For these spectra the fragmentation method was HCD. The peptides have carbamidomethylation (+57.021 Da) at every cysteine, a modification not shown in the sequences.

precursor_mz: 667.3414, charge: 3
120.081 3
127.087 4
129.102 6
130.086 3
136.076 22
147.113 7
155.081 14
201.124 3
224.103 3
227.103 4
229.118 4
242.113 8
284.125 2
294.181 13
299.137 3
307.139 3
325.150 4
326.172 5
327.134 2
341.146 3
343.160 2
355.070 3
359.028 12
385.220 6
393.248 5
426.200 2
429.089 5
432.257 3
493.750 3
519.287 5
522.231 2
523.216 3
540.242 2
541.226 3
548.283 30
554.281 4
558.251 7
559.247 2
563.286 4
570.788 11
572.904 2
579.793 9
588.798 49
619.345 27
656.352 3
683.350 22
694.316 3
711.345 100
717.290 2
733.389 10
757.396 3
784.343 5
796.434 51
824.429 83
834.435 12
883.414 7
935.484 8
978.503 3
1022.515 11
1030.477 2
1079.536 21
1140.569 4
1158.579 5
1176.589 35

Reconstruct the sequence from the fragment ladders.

Precursor: m/z 667.3414; charge: 3+; neutral mass: 1999.002 Da.

y ions in order from the C-terminus, measured from water plus a proton (19.018):
y1 147.113: +128.095 = K
y2 294.181: +147.068 = F
y3 393.248: +99.067 = V
y5 619.345: +226.097 = maybe E + P; order not shown
y6 733.389: +114.044 = N
y7 834.435: +101.046 = T
y8 935.484: +101.049 = T
y9 1022.515: +87.031 = S
y10 1079.536: +57.021 = G
y11 1176.589: +97.053 = P
Step from the final y ion to the whole peptide (MH+): 823.42 = a stretch of undetermined residues

The b series is read from the N-terminus and starts from a proton (1.007):
b? 385.220: +384.213 = a stretch of undetermined residues
b? 548.283: +163.063 = Y
b? 711.345: +163.062 = Y
b? 824.429: +113.084 = L/I
b? 978.503: +154.074 = maybe G + P; order not shown

What the steps support is <gap 384.213>YYLPGSTTN<gap 226.097>VFK; they leave the rest open. L is written for L/I.

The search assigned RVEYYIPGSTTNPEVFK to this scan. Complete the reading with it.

- RVE: calculated 384.212, observed 384.213
- PE: calculated 226.095, observed 226.097
Total: 1999.005 Da calculated, 1999.002 Da from the precursor.

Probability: 99%
Assignments: b2-17^2 (120.081) | PG-28 internal (127.087) | y1-18 (129.102) | y1-17 (130.086) | imm. Y (136.076) | y1 (147.113) | PG internal (155.081) | VE-28 internal (201.124) | PGS-18 internal (224.103) | PE internal (227.103) | VE internal (229.118) | PGS internal (242.113) | y2 (294.181) | YY-28 internal (299.137) | PEV internal (326.172) | YY internal (327.134) | NPE internal (341.146) | PGST internal (343.160) | b3 (385.220) | y3 (393.248) | b4 (548.283) | PGSTTN internal (558.251) | y11-18^2 (579.793) | y11^2 (588.798) | y5 (619.345) | a5 (683.350) | b5-17 (694.316) | b5 (711.345) | y6 (733.389) | a6 (796.434) | b6 (824.429) | y7 (834.435) | y8 (935.484) | b8 (978.503) | y9 (1022.515) | y10 (1079.536) | y11-18 (1158.579) | y11 (1176.589)